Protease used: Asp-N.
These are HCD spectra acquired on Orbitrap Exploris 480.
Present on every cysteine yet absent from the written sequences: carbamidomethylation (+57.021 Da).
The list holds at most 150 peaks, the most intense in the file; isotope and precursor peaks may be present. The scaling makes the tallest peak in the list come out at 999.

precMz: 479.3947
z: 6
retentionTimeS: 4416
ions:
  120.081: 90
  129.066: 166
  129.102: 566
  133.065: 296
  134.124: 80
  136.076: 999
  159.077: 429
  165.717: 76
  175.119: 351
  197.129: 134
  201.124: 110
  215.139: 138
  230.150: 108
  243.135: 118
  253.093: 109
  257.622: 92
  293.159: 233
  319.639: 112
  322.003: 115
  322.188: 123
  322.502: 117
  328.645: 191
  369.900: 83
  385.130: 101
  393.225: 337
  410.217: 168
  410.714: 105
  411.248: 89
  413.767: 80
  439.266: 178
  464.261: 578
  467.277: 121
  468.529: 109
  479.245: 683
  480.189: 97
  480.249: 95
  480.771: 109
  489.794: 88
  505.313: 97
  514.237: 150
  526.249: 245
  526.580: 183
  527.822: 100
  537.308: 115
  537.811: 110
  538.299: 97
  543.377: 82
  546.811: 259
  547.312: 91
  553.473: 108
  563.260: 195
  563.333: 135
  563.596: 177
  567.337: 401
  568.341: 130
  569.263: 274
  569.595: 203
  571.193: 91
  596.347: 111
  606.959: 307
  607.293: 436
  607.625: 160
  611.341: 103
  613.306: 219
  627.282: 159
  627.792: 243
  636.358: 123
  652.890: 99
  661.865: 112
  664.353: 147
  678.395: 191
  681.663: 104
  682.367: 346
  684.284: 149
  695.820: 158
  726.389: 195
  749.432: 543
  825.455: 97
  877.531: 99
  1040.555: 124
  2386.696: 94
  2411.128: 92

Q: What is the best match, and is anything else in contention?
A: DASHCIQQILESVHHCHHN[+0.9840]GVVHR
Assignment confidence: 99%

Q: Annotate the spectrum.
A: y1 175.119; y3 411.248; y5 567.337; y6 682.367; y7 2+ 410.217; y10 2+ 627.282; y11 2+ 695.820; y13 3+ 526.249; y14 3+ 569.263; y15 3+ 606.959; b5 571.193; b6 684.284; a2 159.077; int. SHC 385.130; int. GVVH 393.225; y13 3+ 13C 526.580; y5 13C 568.341; y14 3+ 13C 569.595; y15 3+ 13C 607.293; y15 3+ 13C2 607.625

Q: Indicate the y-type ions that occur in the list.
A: y1, y3, y5, y6, y7, y10, y11, y13, y14 and y15.

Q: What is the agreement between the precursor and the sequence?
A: The error is +1.5 ppm, given a calculated m/z of 479.3940.

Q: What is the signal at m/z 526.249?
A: The ion y13 3+ accounts for m/z 526.249: the last 13 residues (SVHHCHHNGVVHR), charge 3+.

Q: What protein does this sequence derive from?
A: calcium/calmodulin-dependent protein kinase (LOC113502491, A0A7E5WIA4), residues 115 to 138.